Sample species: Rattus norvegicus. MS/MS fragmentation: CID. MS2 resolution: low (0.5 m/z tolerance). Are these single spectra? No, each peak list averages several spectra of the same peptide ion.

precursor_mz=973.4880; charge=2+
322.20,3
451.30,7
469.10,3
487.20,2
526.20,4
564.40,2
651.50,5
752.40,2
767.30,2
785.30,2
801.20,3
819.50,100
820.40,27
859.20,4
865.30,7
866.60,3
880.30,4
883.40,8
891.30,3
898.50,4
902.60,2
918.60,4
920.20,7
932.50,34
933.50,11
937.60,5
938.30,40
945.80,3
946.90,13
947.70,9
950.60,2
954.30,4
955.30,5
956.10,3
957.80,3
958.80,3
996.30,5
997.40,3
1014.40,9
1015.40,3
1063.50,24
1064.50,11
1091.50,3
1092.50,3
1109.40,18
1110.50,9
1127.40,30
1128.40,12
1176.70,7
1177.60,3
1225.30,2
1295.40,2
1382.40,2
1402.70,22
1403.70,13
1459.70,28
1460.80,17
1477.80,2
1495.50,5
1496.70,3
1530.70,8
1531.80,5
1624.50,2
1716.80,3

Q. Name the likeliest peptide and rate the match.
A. TQDAAGPELMLPASIEFR (prob. 99%)

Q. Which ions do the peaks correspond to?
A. 819.50 y(7) | 932.50 y(8) | 1127.40 b(11) | 1459.70 y(13) | 820.40 y(7) M+1 | 1063.50 y(9) | 1402.70 y(12) | 1109.40 b(11)-H2O | 1460.80 y(13) M+1 | 1403.70 y(12) M+1 | 1128.40 b(11) M+1 | 933.50 y(8) M+1 | 1064.50 y(9) M+1 | 1014.40 b(10) | 1530.70 y(14) | 883.40 b(9) | 451.30 y(3) | 865.30 b(9)-H2O | 1176.70 y(10) | 1531.80 y(14) M+1 | 526.20 b(6)-H2O | 1177.60 y(10) M+1 | 1015.40 b(10) M+1 | 322.20 y(2) | 469.10 b(5)-H2O | 1716.80 y(16) | 1477.80 b(15)-H2O | 752.40 b(8)-H2O | 564.40 y(4) | 487.20 b(5)

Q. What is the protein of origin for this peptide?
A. Afadin (Afdn, O35889), residues 591 to 608.

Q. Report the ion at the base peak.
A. The peak at m/z 819.50 is assigned to y(7), which represents the last 7 residues (PASIEFR), charge 1+.

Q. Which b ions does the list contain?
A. b5, b9, b10 and b11.